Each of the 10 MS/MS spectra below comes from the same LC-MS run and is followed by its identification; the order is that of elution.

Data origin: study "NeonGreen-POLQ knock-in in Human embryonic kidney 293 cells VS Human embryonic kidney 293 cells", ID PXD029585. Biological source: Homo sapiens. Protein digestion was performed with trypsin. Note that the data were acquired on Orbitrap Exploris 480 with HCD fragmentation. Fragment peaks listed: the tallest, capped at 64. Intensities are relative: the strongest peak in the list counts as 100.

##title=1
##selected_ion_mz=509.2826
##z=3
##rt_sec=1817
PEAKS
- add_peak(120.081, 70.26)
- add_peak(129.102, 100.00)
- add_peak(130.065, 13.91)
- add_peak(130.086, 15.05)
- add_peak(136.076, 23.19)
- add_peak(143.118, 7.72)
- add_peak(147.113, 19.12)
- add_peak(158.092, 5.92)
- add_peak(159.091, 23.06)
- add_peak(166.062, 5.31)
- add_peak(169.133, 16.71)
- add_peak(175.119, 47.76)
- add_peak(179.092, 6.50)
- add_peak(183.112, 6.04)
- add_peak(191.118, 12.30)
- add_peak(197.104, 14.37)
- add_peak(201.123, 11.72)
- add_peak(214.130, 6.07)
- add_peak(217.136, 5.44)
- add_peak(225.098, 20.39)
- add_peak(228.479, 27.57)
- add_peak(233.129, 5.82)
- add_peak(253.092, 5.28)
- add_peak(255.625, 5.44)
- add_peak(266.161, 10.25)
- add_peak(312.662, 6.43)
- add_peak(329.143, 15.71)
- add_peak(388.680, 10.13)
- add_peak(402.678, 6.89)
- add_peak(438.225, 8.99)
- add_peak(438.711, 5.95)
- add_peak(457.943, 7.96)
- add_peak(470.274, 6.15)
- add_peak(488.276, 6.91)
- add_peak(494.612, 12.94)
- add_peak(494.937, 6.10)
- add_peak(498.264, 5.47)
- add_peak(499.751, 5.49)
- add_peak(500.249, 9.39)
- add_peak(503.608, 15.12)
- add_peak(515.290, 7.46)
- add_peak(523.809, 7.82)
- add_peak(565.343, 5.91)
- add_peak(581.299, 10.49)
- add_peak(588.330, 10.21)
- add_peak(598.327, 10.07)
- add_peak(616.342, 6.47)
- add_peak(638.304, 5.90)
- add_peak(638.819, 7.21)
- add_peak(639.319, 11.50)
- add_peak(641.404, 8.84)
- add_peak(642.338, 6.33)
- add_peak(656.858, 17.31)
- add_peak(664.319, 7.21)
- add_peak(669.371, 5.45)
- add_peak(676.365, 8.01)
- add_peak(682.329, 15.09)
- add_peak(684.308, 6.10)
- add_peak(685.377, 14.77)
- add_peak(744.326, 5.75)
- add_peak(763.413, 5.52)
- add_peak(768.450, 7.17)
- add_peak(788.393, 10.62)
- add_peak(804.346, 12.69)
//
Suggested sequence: GRHETTWTILRR - 90%
Cleavages seen: 5 of 11
Species: Homo sapiens
Measured neutral mass: 1524.826 Da
Assignments:
y1-NH3+	158.09
imm. W	159.09
y1+	175.12
b2-NH3+	197.10
b2+	214.13
prec-NH3+++	503.61
y8-NH3++	515.29
y8++	523.81
y9++	588.33
y5-NH3+	641.40
y10++	656.86
b6-H2O+	664.32
b11++	676.37
b6+	682.33

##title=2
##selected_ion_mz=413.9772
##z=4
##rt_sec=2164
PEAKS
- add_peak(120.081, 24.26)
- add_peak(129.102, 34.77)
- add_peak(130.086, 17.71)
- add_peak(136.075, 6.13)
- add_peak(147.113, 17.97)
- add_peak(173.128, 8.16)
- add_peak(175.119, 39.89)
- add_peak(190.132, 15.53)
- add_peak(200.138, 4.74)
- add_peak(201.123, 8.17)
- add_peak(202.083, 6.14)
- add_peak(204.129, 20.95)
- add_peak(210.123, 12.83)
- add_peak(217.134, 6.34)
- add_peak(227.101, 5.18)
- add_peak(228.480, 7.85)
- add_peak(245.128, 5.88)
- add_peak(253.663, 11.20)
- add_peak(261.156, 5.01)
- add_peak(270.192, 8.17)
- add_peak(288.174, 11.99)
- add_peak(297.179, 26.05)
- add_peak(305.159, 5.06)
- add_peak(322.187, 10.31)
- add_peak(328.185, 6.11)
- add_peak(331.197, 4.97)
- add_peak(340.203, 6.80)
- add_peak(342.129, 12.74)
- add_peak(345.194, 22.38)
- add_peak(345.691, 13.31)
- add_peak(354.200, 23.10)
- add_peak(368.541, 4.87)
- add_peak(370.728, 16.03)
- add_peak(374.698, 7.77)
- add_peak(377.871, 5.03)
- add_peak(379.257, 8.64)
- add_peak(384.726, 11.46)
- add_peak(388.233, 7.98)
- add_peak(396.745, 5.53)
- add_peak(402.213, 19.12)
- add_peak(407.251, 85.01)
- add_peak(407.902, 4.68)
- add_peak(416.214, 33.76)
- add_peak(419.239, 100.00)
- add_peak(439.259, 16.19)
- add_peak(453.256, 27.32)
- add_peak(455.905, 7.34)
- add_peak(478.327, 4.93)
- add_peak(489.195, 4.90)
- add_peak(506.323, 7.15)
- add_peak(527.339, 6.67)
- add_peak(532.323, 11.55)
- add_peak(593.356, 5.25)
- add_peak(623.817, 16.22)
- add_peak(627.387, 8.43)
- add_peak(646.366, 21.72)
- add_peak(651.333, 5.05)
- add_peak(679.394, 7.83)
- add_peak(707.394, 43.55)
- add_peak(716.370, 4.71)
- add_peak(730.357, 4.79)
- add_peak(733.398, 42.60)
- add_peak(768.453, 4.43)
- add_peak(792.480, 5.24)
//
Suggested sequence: RRPTSGLHPEDFIK - 99%
Cleavages seen: 7 of 13
Species: Homo sapiens
Measured neutral mass: 1651.880 Da
Assignments:
imm. F	120.08
y1-H2O+	129.10
y1-NH3+	130.09
y1+	147.11
b6++	328.19
y6++	374.70
b10+++	377.87
b7++	384.73
b11+++	416.21
b8++	453.26
b11++	623.82
y5+	651.33
b7+	768.45
Probably co-isolated: RLHVSNIPFR/3 at m/z 413.58, with y1+ 175.12, b2+ 270.19, y2+ 322.19, b3+ 407.25, y3+ 419.24, b4+ 506.32, y4+ 532.32, y5+ 646.37, b6+ 707.39, y6+ 733.40

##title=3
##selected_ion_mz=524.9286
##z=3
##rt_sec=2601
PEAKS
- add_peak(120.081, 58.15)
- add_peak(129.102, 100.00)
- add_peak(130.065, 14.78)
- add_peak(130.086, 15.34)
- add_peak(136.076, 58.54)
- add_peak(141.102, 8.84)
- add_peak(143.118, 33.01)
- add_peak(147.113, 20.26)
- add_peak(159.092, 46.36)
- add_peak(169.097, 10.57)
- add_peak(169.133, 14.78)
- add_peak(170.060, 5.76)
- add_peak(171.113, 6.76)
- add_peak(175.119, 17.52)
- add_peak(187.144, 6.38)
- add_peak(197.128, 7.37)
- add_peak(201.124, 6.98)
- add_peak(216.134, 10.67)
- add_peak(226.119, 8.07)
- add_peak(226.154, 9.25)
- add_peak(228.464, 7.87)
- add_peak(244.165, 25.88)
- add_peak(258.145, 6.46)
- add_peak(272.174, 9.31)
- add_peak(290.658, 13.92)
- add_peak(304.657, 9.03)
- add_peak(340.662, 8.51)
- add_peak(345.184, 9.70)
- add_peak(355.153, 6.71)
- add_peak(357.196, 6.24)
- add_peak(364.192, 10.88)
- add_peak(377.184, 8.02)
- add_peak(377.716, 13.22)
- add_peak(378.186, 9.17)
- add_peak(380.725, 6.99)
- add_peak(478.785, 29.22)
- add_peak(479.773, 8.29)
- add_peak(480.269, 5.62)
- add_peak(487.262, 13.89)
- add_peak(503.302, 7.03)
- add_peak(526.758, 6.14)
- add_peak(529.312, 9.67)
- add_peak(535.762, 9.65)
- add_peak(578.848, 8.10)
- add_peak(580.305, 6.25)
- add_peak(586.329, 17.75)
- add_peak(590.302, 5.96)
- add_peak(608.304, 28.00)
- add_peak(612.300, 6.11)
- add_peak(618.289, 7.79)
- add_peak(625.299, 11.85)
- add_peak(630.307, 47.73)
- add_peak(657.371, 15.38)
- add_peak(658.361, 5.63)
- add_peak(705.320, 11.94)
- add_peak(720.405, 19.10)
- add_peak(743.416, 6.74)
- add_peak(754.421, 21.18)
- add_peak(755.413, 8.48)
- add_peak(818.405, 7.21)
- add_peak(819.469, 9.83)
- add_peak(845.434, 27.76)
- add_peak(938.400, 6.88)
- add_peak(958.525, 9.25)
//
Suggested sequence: WRQHFLDSMQPK - 99%
Cleavages seen: 7 of 11
Species: Homo sapiens
Measured neutral mass: 1571.764 Da
Assignments:
imm. F	120.08
y1-H2O+	129.10
y1-NH3+	130.09
y1+	147.11
imm. W	159.09
y2-H2O+	226.15
y2+	244.17
b4++	304.66
b5++	378.19
b8-H2O++	526.76
b8++	535.76
y5+	590.30
b4+	608.30
y6+	705.32
y7+	818.41
Probably co-isolated: GLKDM(ox)GYGNWISKPQEEK/4 at m/z 524.76, with b2+ 171.11, b6+ 618.29, y5+ 630.31, y7+ 845.43, y8+ 958.53

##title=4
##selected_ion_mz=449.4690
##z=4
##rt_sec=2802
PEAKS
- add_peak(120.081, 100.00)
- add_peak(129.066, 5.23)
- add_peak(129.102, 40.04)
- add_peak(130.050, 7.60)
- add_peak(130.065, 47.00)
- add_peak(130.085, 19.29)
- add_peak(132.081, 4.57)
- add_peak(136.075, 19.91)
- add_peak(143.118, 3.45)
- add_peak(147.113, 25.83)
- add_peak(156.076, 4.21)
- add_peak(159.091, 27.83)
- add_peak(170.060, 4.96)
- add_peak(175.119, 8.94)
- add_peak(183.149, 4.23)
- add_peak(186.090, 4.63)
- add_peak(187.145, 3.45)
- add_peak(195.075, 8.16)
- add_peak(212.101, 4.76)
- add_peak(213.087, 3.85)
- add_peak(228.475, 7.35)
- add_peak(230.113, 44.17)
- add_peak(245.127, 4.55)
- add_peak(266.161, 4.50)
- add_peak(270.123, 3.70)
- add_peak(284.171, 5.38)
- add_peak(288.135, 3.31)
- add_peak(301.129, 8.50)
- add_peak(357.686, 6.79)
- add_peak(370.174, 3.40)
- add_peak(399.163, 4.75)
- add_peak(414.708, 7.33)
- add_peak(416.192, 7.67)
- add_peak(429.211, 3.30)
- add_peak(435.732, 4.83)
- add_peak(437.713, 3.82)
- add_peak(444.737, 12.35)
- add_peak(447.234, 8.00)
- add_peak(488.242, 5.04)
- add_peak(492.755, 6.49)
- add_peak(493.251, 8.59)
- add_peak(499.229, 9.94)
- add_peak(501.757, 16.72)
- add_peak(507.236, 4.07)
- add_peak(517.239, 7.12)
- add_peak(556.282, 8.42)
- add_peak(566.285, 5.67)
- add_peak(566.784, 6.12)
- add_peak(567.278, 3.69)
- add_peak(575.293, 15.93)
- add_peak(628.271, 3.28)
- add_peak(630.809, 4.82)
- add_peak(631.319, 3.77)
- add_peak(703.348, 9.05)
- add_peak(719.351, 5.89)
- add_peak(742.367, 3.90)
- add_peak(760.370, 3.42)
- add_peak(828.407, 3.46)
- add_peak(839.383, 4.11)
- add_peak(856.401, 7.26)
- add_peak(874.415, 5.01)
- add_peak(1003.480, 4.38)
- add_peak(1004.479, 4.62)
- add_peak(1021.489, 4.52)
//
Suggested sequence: TQWTEFNGIRDYHK - 99%
Cleavages seen: 9 of 13
Species: Homo sapiens
Measured neutral mass: 1793.847 Da
Assignments:
imm. F	120.08
y1-H2O+	129.10
y1-NH3+	130.09
imm. Y	136.08
y1+	147.11
imm. W	159.09
b2-H2O+	212.10
b2-NH3+	213.09
b2+	230.11
y2-H2O+	266.16
int(WT-H2O)	270.12
y2+	284.17
int(WT)	288.14
int(YH)	301.13
b3-NH3+	399.16
b3+	416.19
y7-H2O++	435.73
y7++	444.74
y3+	447.23
y8-H2O++	492.76
b4-H2O+	499.23
y8++	501.76
b4+	517.24
y9-H2O++	566.29
y9-NH3++	566.78
y9++	575.29
b5-H2O+	628.27
y10-H2O++	630.81

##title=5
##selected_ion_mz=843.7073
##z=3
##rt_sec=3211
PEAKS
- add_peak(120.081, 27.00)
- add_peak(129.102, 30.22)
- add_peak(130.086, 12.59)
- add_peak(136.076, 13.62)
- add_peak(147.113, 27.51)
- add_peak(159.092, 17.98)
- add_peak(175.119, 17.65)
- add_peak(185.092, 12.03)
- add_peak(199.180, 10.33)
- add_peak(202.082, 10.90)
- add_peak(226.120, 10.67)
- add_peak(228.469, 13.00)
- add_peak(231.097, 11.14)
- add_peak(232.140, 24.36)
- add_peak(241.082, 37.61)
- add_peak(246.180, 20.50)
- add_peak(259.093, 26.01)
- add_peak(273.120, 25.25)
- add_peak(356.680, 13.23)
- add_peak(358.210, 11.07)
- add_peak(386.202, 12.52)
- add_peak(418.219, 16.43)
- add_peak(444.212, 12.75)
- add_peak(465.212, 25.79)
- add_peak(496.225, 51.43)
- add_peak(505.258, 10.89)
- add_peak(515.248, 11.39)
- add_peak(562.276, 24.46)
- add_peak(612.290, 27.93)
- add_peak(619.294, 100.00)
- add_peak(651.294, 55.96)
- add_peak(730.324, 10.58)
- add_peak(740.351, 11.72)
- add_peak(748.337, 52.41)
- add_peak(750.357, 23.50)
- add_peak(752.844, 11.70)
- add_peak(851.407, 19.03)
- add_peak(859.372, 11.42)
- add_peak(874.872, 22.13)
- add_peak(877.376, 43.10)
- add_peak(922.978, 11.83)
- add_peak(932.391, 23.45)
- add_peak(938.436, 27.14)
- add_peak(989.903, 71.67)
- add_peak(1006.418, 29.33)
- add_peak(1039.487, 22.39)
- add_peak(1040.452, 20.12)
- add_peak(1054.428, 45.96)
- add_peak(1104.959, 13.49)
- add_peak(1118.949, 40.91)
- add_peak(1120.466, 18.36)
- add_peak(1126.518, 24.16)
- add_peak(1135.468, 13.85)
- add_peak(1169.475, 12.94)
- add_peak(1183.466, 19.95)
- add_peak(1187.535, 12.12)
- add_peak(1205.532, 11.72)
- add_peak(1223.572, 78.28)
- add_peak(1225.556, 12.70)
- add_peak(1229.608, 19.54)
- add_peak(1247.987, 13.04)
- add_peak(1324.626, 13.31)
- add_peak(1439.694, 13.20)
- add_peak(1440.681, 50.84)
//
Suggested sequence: ASNLEGESNSSETPSTSTVWGGTCK - 99%
Cleavages seen: 13 of 24
Species: Homo sapiens
Measured neutral mass: 2528.100 Da
Assignments:
y1-H2O+	129.10
y1-NH3+	130.09
y1+	147.11
imm. W	159.09
b3+	273.12
a4+	358.21
b4+	386.20
y5+	465.21
b5+	515.25
y12++	612.29
y6+	651.29
y7+	750.36
y8+	851.41
y9+	938.44
y10+	1039.49
y11+	1126.52
y12+	1223.57
y13+	1324.63
Probably co-isolated: SHRDPFFGGMTRDEDDDEEEEEEGGSWGR/4 at m/z 843.59, with y1+ 175.12, y2+ 232.14, y3+ 418.22, b4+ 496.23, y5+ 562.28, y6+ 619.29, b6+ 740.35, y7+ 748.34, y8+ 877.38, y9+ 1006.42, y10+ 1135.47

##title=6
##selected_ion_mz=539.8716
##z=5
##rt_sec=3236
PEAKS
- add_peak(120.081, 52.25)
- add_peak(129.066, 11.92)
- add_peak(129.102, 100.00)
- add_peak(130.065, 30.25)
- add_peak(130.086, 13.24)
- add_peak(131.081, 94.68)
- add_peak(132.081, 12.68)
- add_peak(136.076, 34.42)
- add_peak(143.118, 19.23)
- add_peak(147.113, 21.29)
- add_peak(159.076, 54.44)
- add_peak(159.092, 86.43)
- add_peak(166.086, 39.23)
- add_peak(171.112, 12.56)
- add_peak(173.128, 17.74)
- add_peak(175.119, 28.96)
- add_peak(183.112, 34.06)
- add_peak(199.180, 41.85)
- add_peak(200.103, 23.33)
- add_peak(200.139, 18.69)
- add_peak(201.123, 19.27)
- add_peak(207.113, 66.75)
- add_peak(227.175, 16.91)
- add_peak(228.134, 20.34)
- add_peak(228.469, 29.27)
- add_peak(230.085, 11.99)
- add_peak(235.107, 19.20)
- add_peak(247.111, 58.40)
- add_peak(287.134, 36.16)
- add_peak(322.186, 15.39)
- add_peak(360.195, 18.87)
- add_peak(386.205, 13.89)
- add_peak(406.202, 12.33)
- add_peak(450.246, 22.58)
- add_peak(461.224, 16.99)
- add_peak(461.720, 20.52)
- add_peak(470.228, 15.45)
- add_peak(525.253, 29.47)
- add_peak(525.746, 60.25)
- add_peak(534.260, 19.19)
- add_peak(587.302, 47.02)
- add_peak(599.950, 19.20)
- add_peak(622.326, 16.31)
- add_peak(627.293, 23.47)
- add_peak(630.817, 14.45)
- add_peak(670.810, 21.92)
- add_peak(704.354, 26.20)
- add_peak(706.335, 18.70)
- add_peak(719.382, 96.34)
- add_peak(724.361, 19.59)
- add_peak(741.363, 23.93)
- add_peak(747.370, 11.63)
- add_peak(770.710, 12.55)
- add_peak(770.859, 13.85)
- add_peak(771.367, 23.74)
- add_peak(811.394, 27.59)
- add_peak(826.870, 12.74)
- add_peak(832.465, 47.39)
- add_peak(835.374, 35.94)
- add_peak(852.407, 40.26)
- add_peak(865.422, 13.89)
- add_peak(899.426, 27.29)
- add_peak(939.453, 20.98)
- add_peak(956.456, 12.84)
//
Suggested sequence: SAQVAQSLLKEEASWQQSHHQFR - 99%
Cleavages seen: 18 of 22
Species: Homo sapiens
Measured neutral mass: 2694.322 Da
Assignments:
imm. F	120.08
a2+	131.08
int(VA-CO)	143.12
b2+	159.08
imm. W	159.09
int(VA)	171.11
int(SL-CO)	173.13
y1+	175.12
int(SL-H2O)	183.11
int(LL-CO)	199.18
int(AQ)	200.10
int(QV-CO)	200.14
int(SL)	201.12
int(LL)	227.18
int(QV)	228.13
b3+	287.13
y2+	322.19
b4+	386.21
y6++	406.20
y3+	450.25
y7-H2O++	461.22
y7-NH3++	461.72
y7++	470.23
y8-H2O++	525.25
y8-NH3++	525.75
y8++	534.26
y4+	587.30
y14+++	599.95
y9++	627.29
y10++	670.81
y17+++	704.35
y11++	706.34
y5+	724.36
y19+++	770.71
y12++	770.86
y12++ isotope	771.37
y6+	811.39
y13-NH3++	826.87
y13++	835.37
y14++	899.43
y7+	939.45

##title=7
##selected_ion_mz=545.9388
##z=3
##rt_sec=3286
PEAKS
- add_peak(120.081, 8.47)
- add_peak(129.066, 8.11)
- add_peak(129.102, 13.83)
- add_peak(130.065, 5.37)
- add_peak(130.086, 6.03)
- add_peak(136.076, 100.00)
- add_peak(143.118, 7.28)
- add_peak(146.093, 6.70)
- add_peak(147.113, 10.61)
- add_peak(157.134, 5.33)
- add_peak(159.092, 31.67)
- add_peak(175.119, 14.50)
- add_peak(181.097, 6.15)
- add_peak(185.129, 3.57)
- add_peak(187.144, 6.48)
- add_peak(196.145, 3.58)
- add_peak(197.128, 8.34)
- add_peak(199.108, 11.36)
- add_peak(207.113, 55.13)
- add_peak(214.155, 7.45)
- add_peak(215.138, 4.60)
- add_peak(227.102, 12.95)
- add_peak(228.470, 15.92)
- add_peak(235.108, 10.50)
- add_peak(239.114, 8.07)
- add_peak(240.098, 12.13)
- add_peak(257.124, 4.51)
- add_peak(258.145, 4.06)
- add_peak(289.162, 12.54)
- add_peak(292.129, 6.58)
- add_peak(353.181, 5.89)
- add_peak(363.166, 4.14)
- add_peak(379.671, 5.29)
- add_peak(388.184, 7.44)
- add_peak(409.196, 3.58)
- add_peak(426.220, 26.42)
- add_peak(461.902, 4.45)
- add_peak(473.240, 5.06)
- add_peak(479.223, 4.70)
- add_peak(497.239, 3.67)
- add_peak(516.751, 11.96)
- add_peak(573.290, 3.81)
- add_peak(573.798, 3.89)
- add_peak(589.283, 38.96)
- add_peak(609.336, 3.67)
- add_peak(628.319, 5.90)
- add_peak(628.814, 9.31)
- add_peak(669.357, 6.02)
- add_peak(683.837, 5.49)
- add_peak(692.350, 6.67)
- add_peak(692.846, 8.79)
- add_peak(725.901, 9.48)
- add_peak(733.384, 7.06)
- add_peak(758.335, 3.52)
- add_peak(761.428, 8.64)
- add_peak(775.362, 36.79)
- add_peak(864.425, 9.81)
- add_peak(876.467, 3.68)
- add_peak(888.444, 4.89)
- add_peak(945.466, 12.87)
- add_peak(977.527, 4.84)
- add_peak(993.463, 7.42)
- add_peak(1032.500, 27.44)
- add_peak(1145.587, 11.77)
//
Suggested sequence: AYQQLSGLWYHNR - 99%
Cleavages seen: 11 of 12
Species: Homo sapiens
Measured neutral mass: 1634.795 Da
Assignments:
imm. Y	136.08
imm. W	159.09
y1+	175.12
a2+	207.11
b2+	235.11
int(QQ)	257.12
int(LSG)	258.15
y2+	289.16
int(YQ)	292.13
b3+	363.17
y5-NH3++	379.67
y5++	388.18
y3-NH3+	409.20
y3+	426.22
y7++	473.24
y8++	516.75
y9++	573.29
y4+	589.28
y10-H2O++	628.32
y10-NH3++	628.81
y11-H2O++	692.35
y11-NH3++	692.85
y5-NH3+	758.34
y5+	775.36
y6+	888.44
y7+	945.47
y8+	1032.50
y9+	1145.59

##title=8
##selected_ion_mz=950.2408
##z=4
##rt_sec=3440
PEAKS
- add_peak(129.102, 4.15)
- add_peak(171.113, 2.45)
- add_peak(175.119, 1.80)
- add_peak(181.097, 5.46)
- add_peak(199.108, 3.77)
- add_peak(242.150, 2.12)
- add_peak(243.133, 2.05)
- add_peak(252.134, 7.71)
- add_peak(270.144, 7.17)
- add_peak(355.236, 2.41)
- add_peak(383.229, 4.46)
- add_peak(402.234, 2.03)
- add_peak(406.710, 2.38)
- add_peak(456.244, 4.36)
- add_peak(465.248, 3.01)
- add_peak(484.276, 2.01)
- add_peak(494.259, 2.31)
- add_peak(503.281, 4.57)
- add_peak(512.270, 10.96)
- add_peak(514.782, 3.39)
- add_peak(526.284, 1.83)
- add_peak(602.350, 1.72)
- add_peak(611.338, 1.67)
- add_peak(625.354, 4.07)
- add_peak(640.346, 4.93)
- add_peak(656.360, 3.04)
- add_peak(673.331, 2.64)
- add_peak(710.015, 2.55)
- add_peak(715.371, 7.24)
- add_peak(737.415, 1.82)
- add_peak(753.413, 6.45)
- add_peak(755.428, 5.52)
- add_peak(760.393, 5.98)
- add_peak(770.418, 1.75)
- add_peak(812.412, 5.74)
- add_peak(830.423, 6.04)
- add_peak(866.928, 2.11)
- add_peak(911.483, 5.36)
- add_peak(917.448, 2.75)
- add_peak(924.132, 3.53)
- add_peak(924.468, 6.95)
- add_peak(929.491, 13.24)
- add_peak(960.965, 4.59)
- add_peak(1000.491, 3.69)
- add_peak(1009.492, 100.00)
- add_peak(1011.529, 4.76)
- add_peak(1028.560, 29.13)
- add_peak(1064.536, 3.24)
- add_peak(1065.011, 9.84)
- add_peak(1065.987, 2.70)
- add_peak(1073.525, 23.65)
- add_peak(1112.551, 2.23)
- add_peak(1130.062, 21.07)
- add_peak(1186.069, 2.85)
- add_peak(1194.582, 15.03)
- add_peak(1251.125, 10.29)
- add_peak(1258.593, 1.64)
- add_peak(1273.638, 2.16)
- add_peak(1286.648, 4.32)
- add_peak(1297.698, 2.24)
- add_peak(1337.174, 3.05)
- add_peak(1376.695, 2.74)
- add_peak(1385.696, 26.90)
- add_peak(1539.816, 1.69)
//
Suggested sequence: SSVKTPETVVPTALELQPSTSTDRPVTSEPTSQATR - 99%
Cleavages seen: 19 of 35
Species: Homo sapiens
Measured neutral mass: 3796.934 Da
Assignments:
int(TP-CO)	171.11
y1+	175.12
int(TP-H2O)	181.10
int(TP)	199.11
int(LQ)	242.15
int(LE)	243.13
int(PTA-H2O)	252.13
int(PTA)	270.14
int(PTAL)	383.23
b4+	402.23
b8-H2O++	406.71
b9-H2O++	456.24
b9++	465.25
int(LELQ)	484.28
b5+	503.28
int(PTALE)	512.27
b10++	514.78
int(PETVV)	526.28
int(PTALEL)	625.35
b13-H2O++	640.35
y19+++	673.33
y13++	715.37
y7+	760.39
b15++	770.42
b8-H2O+	812.41
b8+	830.42
y16++	866.93
b9-H2O+	911.48
y17++	917.45
y26+++	924.13
y26+++ isotope	924.47
b9+	929.49
y18++	960.97
y19-H2O++	1000.49
y19++	1009.49
b10-NH3+	1011.53
b10+	1028.56
y20-NH3++	1065.01
y20++	1073.53
y21++	1130.06
y22-NH3++	1186.07
y22++	1194.58
y23++	1251.13
y12+	1273.64
y24++	1286.65
b13+	1297.70
y25++	1337.17
y26-H2O++	1376.70
y26++	1385.70
b15+	1539.82

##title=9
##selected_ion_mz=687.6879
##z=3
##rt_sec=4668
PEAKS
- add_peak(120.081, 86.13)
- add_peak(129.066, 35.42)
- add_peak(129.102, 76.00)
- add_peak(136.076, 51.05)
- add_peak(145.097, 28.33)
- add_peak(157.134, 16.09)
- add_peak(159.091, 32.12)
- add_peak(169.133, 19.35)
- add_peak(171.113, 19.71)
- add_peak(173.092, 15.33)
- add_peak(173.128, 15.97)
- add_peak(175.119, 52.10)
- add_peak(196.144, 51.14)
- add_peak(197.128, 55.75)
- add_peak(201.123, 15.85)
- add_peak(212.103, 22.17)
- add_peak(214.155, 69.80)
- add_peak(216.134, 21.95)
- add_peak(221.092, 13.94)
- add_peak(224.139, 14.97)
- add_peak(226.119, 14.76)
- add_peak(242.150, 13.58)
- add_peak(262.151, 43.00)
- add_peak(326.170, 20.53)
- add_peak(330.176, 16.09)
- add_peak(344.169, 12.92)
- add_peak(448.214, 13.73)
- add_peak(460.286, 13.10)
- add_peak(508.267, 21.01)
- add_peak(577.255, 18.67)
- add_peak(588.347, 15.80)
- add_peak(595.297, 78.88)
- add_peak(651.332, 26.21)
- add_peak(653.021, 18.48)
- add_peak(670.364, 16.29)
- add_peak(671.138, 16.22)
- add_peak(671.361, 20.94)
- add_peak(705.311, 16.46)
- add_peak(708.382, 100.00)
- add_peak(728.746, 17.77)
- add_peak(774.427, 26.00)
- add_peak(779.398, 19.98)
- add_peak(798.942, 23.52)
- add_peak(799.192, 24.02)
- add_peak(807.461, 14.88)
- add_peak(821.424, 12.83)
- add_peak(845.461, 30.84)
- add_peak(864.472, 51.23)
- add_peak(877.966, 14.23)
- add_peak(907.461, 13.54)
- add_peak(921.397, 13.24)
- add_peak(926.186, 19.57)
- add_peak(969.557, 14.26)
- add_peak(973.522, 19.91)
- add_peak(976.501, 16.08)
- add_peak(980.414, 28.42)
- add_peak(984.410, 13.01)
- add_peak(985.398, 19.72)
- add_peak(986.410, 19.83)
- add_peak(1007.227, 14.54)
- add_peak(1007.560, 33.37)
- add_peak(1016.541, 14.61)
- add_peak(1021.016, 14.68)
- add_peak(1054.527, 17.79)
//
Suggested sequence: VAELDPVNSYQAWQLATR - 90%
Cleavages seen: 7 of 17
Species: Homo sapiens
Measured neutral mass: 2060.042 Da
Assignments:
imm. Y	136.08
imm. W	159.09
b2+	171.11
y1+	175.12
y3-NH3+	330.18
y4+	460.29
y5+	588.35
y6+	774.43
y7+	845.46
y8+	973.52

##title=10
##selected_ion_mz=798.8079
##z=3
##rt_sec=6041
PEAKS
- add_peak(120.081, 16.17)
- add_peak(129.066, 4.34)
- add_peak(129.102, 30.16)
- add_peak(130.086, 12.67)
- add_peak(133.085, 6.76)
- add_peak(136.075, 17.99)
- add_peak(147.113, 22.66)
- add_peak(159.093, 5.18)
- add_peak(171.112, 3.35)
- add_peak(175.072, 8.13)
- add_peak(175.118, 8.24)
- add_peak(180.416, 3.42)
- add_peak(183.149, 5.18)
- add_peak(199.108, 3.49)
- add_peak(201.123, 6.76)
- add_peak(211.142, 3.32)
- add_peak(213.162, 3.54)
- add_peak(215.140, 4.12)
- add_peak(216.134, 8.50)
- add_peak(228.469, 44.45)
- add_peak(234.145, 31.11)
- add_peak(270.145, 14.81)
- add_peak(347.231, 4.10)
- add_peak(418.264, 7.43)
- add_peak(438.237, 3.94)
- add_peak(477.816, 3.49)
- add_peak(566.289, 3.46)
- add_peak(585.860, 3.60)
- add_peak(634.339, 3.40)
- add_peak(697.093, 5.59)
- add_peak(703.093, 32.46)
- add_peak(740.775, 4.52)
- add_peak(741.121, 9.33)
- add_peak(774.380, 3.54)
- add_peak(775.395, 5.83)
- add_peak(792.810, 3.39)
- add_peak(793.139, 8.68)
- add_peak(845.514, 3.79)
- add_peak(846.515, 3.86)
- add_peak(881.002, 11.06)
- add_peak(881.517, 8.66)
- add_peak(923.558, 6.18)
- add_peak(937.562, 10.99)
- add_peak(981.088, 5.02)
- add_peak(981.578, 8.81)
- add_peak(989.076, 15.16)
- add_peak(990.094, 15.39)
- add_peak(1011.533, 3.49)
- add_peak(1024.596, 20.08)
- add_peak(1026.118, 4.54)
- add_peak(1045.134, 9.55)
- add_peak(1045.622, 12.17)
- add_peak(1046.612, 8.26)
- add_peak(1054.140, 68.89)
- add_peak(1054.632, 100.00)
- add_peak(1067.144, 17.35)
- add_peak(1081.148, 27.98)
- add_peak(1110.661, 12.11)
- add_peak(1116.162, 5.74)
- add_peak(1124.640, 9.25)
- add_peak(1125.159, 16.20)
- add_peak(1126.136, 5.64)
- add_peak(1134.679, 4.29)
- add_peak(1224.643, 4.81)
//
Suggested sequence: SSIPITVRQLEAIVRIAEALSK - 90%
Cleavages seen: 7 of 21
Species: Homo sapiens
Measured neutral mass: 2393.402 Da
Assignments:
y1-H2O+	129.10
y1-NH3+	130.09
y1+	147.11
b2+	175.07
y4-NH3++	201.12
y2-H2O+	216.13
y2+	234.15
b3-H2O+	270.15
y3+	347.23
y4+	418.26
y11++	585.86
y19+++	703.09
prec-H2O+++	792.81
prec-NH3+++	793.14
b18++	989.08
b19++	1024.60
y19-H2O++	1045.13
y19-NH3++	1045.62
y19++	1054.14
b20++	1081.15
y20++	1110.66
b21-NH3++	1116.16
b21++	1124.64